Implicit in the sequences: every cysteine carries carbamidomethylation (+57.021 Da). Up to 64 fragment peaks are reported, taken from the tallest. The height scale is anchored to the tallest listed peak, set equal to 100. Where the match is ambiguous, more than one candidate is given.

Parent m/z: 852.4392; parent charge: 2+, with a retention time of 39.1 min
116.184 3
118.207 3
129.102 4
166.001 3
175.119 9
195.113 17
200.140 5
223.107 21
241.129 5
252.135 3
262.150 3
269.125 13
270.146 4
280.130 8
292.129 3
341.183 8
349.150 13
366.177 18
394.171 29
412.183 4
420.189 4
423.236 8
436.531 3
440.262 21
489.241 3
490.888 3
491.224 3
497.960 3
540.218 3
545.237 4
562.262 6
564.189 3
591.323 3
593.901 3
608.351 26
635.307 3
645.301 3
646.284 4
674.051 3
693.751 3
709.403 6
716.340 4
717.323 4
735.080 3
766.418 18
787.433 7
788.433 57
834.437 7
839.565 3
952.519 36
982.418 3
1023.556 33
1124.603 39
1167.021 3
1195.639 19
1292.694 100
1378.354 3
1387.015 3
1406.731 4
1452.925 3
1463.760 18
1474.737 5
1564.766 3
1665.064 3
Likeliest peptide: [+42.0106]-TPGNPATAVSGTPAPPAR [confident]
Molecular formula: C73H118N22O25
Calculated monoisotopic mass: 1702.8638 Da
Error: -0.0 ppm
Protein's organism: Homo sapiens
Measured neutral mass: 1702.864 Da
Residues the ladder does not order: T1-P2, V9-S10, P13-A14, P15-A17
Fragment annotation: y1 at 175.119, y4 at 440.262, y6 at 608.351, y7 at 709.403, y8 at 766.418, y10 at 952.519, y11 at 1023.556, y12 at 1124.603, y13 at 1195.639, y14 at 1292.694, y15 at 1406.731, y16 at 1463.760, b4 at 412.183, y4-NH3 at 423.236, y6-NH3 at 591.323, b2-H2O at 223.107, b3-H2O at 280.130, b4-H2O at 394.171, b5-H2O at 491.224, b6-H2O at 562.262, a3 at 270.146, internal PP at 195.113, internal PGN at 269.125, internal PATA at 341.183, internal PGNP at 366.177

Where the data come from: The biological source of the sample is Homo sapiens. Sample details: clinical group: histologically normal; time: adult; material: ovary; extract: SDS-PAGE gel protein fractionation; method: gel fractionation, LTQ Orbitrap Elite; fraction: 15. Digestion was done with trypsin. Peptides were fragmented with HCD.